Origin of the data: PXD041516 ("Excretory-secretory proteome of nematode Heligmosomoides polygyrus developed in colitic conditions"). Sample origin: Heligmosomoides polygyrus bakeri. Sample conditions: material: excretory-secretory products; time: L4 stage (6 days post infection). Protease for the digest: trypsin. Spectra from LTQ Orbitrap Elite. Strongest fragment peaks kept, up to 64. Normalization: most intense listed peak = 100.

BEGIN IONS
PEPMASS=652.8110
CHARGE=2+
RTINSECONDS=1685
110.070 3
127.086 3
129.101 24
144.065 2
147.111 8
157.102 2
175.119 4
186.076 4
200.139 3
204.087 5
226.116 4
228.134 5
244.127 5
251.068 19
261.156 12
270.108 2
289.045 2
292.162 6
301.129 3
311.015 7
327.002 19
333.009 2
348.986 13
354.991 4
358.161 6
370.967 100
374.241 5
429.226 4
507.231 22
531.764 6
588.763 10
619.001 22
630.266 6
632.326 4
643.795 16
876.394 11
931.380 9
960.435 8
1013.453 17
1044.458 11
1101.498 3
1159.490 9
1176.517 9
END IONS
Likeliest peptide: KYHEDEELNK (99%)
Share of listed intensity explained: 38%
Cleavages seen: 7 of 9
Organism: Heligmosomoides polygyrus
Observed mass: 1303.607 Da
Peptide ends: one end was not made by the enzyme
Matched peaks:
  110.070 imm. H
  129.101 y1-H2O
  147.111 y1
  244.127 y2-NH3
  261.156 y2
  292.162 b2
  374.241 y3
  429.226 b3
  507.231 y8 2+
  588.763 y9 2+
  632.326 y5
  876.394 y7
  931.380 b7
  1013.453 y8
  1044.458 b8
  1159.490 y9-NH3
  1176.517 y9